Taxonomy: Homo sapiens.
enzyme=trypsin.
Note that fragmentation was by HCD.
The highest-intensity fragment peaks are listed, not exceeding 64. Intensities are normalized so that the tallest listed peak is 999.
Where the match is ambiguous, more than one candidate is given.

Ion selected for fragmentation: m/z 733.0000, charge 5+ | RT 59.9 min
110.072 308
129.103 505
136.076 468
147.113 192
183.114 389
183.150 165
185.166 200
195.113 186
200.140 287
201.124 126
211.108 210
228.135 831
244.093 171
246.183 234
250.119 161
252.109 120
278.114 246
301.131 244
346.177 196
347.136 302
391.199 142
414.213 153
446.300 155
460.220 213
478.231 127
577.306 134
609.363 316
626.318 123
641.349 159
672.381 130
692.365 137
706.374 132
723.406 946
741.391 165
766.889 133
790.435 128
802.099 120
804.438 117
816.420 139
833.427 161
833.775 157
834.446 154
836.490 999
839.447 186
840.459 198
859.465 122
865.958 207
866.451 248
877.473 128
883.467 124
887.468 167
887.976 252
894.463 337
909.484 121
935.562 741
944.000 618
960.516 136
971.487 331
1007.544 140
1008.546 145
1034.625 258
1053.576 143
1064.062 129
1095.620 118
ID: INIYHNTASNTFRVVGVKLQDQQVVINYSIVK
How sure: 0.90
Monoisotopic mass: 3659.9788 Da; Bond coverage: 16 of 31; Organism: Homo sapiens; Order not shown by the fragments: I1-N2, I3-H5, N6-R13, K18-Q22, S29-I30
Fragment ions: 110.07 immonium H | 129.10 y1-H2O | 136.08 immonium Y | 147.11 y1 | 183.11 internal SI-H2O | 200.14 a2 | 201.12 internal SI | 211.11 b2-NH3 | 228.14 b2 | 244.09 internal QD | 246.18 y2 | 250.12 internal NY-CO | 252.11 internal HN | 278.11 internal NY | 301.13 internal YH | 391.20 internal NIY | 414.21 internal IYH | 446.30 y4 | 478.23 internal INYS | 609.36 y5 | 641.35 b5 | 706.37 y6-NH3 | 723.41 y6 | 766.89 b13++ | 816.42 b14++ | 833.78 b22+++ | 836.49 y7 | 865.96 b15++ | 894.46 b16++ | 909.48 b24+++ | 935.56 y8 | 944.00 b17++ | 1007.54 y27+++ | 1034.63 y9